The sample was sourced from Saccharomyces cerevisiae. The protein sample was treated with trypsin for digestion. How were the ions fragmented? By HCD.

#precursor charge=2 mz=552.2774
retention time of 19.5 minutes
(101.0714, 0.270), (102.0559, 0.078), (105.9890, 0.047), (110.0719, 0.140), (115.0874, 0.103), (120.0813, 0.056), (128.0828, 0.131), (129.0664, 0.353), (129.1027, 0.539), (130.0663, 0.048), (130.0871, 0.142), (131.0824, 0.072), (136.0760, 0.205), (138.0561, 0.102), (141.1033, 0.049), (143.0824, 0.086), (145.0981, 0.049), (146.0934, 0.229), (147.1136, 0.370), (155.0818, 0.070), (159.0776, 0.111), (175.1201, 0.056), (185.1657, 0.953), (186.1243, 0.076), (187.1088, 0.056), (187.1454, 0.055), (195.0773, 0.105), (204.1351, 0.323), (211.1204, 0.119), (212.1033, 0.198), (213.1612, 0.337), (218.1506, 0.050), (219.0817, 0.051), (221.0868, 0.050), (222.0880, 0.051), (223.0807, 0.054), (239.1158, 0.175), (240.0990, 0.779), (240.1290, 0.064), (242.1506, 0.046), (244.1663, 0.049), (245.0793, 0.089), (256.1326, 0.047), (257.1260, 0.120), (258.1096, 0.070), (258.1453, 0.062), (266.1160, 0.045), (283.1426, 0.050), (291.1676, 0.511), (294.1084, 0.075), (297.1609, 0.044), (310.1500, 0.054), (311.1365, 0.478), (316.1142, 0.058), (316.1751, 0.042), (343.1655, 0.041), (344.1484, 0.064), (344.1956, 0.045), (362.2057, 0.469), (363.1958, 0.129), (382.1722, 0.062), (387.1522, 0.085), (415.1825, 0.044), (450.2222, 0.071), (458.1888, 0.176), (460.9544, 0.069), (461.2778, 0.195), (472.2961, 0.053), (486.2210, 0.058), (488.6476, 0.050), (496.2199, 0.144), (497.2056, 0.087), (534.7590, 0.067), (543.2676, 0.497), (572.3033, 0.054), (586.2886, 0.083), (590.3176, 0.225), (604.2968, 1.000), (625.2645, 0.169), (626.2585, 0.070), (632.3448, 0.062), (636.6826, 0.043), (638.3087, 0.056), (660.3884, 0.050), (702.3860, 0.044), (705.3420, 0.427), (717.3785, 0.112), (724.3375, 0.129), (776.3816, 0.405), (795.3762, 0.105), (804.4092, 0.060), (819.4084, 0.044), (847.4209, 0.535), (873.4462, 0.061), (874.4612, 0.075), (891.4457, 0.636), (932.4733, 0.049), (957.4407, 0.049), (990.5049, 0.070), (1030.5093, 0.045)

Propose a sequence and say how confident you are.
QQAADEVASGK
Probability correct: 0.90

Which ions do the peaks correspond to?
101.0714: a1
102.0559: imm. E
115.0874: int. AA-CO
129.1027: y1-H2O
130.0871: y1-NH3
131.0824: int. AS-CO
143.0824: int. AA
147.1136: y1
159.0776: int. AS
186.1243: y2-H2O
187.1088: y2-NH3
204.1351: y2
239.1158: b2-H2O
240.0990: b2-NH3
245.0793: int. DE
257.1260: b2
258.1096: int. AAD
258.1453: int. VAS
291.1676: y3
310.1500: b3-H2O
311.1365: b3-NH3
316.1142: int. ADE
344.1484: int. DEV
344.1956: y4-H2O
362.2057: y4
382.1722: b4-NH3
387.1522: int. AADE
415.1825: int. ADEV
461.2778: y5
496.2199: b5-H2O
497.2056: b5-NH3
543.2676: prec-H2O++
572.3033: y6-H2O
590.3176: y6
625.2645: b6-H2O
705.3420: y7
776.3816: y8
847.4209: y9
957.4407: b10

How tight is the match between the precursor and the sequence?
That is an error of +13.4 ppm, since the calculated m/z is 552.2700.

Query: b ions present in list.
b2 and b10.

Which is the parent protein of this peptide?
Fumarate hydratase, mitochondrial (FUM1, P08417), residues 100 to 110.

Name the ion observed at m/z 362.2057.
m/z 362.2057 is identified as y4, representing the last 4 residues (ASGK), charge 1+.